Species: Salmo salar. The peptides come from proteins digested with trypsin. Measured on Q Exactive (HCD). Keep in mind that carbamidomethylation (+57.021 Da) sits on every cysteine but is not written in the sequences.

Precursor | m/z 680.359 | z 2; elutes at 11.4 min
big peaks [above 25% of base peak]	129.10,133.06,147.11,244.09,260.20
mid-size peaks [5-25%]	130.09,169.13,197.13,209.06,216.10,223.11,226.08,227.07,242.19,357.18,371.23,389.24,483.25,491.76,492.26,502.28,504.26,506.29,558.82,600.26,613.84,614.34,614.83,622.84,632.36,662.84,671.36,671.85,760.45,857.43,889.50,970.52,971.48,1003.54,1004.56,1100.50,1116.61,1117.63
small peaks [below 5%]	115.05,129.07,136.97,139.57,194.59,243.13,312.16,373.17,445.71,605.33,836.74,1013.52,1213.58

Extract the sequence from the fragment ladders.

A neutral mass of 1358.703 Da follows from the precursor at m/z 680.359 with charge 2+.

y-ion series, C-terminus onward, starting at 19.018 (water plus a proton):
y1 147.11: +128.09 = K
y2 260.20: +113.09 = L/I
y3 389.24: +129.04 = E
y4 504.26: +115.02 = D
y5 632.36: +128.10 = K
y6 760.45: +128.09 = K
y7 889.50: +129.05 = E
y8 1003.54: +114.04 = N
y9 1116.61: +113.07 = L/I
Spacing between the final y ion and MH+: 243.10 = a gap that could be D + Q, or E + N, or G + W

b series, N-terminal residue first, counted from a proton (1.007):
b2 244.09: +243.08 = a gap that could be D + Q, or E + N, or G + W
b3 357.18: +113.09 = L/I
b5 600.26: +243.08 = a gap that could be D + Q, or E + N
b? 971.48: +371.22 = a gap, not read here
MH+ - H2O - last b ion: 370.22 = a gap, not read here

These singly charged ions give only part of the sequence: <243.08>LNEKKDELK. Mass does not tell L from I, so L stands for either.

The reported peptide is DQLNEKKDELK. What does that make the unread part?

- DQ: calculated 243.086, observed 243.08
Calculated mass 1358.704 Da; observed 1358.703 Da.

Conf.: 0.99
Explained peaks: y1 +K at 147.11; y2 +L at 260.20; y3 +E at 389.24; y4 +D at 504.26; y5 +K at 632.36; y6 +K at 760.45; y7 +E at 889.50; y8 +N at 1003.54; y8++ at 502.28; y9 +L at 1116.61; y9++ at 558.82; y10++ +Q at 622.84; b2 +DQ at 244.09; b3 +L at 357.18; b5 +NE at 600.26; b8 +KKD at 971.48; b9 +E at 1100.50; b10 +L at 1213.58; y1-H2O at 129.10; y1-NH3 at 130.09; y2-H2O at 242.19; y3-H2O at 371.23; y5-H2O at 614.34; y10-H2O++ at 613.84; b2-H2O at 226.08; b2-NH3 at 227.07; a2 at 216.10; precursor-H2O++ at 671.36; precursor-NH3++ at 671.85; internal EL at 243.13; internal KDE at 373.17